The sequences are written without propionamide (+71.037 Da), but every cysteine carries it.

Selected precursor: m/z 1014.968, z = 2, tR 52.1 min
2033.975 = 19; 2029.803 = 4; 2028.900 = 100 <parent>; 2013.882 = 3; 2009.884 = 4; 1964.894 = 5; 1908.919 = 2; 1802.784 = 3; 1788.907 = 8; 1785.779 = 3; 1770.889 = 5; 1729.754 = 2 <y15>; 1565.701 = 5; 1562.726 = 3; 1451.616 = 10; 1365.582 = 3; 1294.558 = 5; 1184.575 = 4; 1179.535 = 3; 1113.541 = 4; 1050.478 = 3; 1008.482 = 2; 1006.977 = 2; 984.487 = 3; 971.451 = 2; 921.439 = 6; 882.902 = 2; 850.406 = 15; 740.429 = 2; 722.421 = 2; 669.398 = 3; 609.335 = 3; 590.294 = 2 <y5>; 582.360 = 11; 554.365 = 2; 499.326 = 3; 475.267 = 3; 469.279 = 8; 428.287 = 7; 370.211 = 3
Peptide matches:
* MPAISDQDM(ox)SAYLAEQSR, 0.50
* AEAGEAGQATAEAECHRTR, 0.05
* M(ox)PAISDQDMSAYLAEQSR, 0.05
* other, 0.40

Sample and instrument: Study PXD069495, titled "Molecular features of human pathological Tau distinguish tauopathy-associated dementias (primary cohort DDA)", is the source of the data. Taxon: Homo sapiens. Cortex homogenised, sarkosyl-insoluble fraction isolated by ultracentrifugation, FASP trypsin digestion with acrylamide alkylation, C18 desalting; nanoElute C18 90 min gradient on timsTOF Pro in DDA-PASEF mode. Sample conditions: material: cerebral cortex; clinical group: chronic traumatic encephalopathy; extract: sarkosyl-insoluble fraction. Proteolysis: trypsin. The spectra were recorded on timsTOF Pro.